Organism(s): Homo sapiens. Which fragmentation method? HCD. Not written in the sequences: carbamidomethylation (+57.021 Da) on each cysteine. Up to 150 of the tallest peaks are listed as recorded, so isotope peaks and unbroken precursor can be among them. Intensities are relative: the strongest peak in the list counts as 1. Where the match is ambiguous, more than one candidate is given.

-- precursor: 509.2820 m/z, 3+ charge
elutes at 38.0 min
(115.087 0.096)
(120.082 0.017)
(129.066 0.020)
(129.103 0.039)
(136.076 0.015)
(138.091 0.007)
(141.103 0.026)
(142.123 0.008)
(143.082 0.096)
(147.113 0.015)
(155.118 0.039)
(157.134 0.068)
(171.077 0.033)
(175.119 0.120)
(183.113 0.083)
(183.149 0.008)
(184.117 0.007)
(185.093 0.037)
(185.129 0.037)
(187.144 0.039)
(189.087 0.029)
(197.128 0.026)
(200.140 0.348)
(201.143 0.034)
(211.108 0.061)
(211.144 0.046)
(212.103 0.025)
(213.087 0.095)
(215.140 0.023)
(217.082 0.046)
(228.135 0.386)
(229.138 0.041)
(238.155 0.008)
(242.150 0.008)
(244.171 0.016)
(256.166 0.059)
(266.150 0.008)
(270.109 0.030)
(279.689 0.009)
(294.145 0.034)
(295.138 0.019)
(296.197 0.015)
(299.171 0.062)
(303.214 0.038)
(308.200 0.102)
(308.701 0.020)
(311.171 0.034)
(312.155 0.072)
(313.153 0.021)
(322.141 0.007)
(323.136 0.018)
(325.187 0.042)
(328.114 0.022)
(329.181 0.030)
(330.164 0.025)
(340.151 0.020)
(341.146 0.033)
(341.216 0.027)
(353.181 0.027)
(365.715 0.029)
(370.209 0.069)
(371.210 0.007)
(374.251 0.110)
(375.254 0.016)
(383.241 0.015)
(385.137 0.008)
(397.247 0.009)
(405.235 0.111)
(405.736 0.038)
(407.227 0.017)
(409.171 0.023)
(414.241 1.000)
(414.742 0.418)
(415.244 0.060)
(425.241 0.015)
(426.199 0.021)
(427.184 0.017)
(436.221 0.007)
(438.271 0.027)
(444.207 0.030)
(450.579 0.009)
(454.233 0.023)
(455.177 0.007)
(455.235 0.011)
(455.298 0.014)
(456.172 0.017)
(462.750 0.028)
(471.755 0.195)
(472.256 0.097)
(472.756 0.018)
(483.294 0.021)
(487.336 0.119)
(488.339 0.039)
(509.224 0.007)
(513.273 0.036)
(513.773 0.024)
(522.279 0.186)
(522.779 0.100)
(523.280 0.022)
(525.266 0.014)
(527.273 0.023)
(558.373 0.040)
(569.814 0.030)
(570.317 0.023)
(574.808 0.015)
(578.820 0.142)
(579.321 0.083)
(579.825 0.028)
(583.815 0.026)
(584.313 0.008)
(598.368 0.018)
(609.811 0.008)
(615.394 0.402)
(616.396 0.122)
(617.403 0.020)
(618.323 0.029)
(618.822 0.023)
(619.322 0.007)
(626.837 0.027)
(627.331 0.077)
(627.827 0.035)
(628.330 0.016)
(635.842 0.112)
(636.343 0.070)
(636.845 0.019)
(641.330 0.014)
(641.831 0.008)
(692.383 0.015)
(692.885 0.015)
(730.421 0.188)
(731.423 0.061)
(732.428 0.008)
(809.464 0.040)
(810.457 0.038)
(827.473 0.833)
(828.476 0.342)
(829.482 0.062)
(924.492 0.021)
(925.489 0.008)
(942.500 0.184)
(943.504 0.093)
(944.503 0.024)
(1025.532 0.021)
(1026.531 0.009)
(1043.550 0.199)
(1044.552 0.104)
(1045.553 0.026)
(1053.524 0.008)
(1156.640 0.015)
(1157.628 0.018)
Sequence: AAINLTDPDGALAKR
Reliability: very strong, 99%
Formula: C65H112N20O22 | Precursor error: -1.2 ppm | Share of listed intensity explained: 89% | Bond coverage: 13 of 14 | Measured neutral mass: 1524.824 Da | Order taken from the database: none
Marked peaks: a2 at 115.087, int GA at 129.066, b2 at 143.082, int AI-CO at 157.134, y1 at 175.119, int DP-CO at 185.093, int AI at 185.129, int LT-CO at 187.144, int TD-CO at 189.087, int LT-H2O at 197.128, int AK at 200.140, int AK isotope at 201.143, int DP at 213.087, int LT at 215.140, int TD at 217.082, int IN at 228.135, int IN isotope at 229.138, b3-H2O at 238.155, int GAL at 242.150, y4²⁺ at 244.171, b3 at 256.166, int PDG at 270.109, y5²⁺ at 279.689, int AIN at 299.171, y2 at 303.214, y6²⁺ at 308.200, y6²⁺ isotope at 308.701, int NLT-H2O at 311.171, int LTD-H2O at 312.155, int DPD at 328.114, int NLT at 329.181, int LTD at 330.164, int PDGA at 341.146, int INL at 341.216, b4-NH3 at 353.181, y7²⁺ at 365.715, b4 at 370.209, b4 isotope at 371.210, y3 at 374.251, y3 isotope at 375.254, int DPDG at 385.137, y8-H2O²⁺ at 405.235, y8-H2O²⁺ isotope at 405.736, y8²⁺ at 414.241, y8²⁺ isotope at 414.742, y8²⁺ 2nd isotope at 415.244, int NLTD at 444.207, int PDGAL at 454.233, int PDGAL isotope at 455.235, a5 at 455.298, y9-H2O²⁺ at 462.750, y9²⁺ at 471.755, y9²⁺ isotope at 472.256, y9²⁺ 2nd isotope at 472.756, b5 at 483.294, y4 at 487.336, y4 isotope at 488.339, y10-H2O²⁺ at 513.273, y10-H2O²⁺ isotope at 513.773, y10²⁺ at 522.279, y10²⁺ isotope at 522.779, y10²⁺ 2nd isotope at 523.280, int PDGALA at 525.266, y5 at 558.373, y11-H2O²⁺ at 569.814, y11-H2O²⁺ isotope at 570.317, y11²⁺ at 578.820, y11²⁺ isotope at 579.321, y11²⁺ 2nd isotope at 579.825, y6-NH3 at 598.368, y6 at 615.394, y6 isotope at 616.396, y6 2nd isotope at 617.403, y12-H2O²⁺ at 626.837, y12-NH3²⁺ at 627.331, y12²⁺ at 635.842, y12²⁺ isotope at 636.343, y12²⁺ 2nd isotope at 636.845, y13²⁺ at 692.383, y13²⁺ isotope at 692.885, y7 at 730.421, y7 isotope at 731.423, y7 2nd isotope at 732.428, y8-H2O at 809.464, y8 at 827.473, y8 isotope at 828.476, y8 2nd isotope at 829.482, y9-H2O at 924.492, y9-H2O isotope at 925.489, y9 at 942.500, y9 isotope at 943.504, y9 2nd isotope at 944.503, y10-H2O at 1025.532, y10-H2O isotope at 1026.531, y10 at 1043.550, y10 isotope at 1044.552, y10 2nd isotope at 1045.553, y11 at 1156.640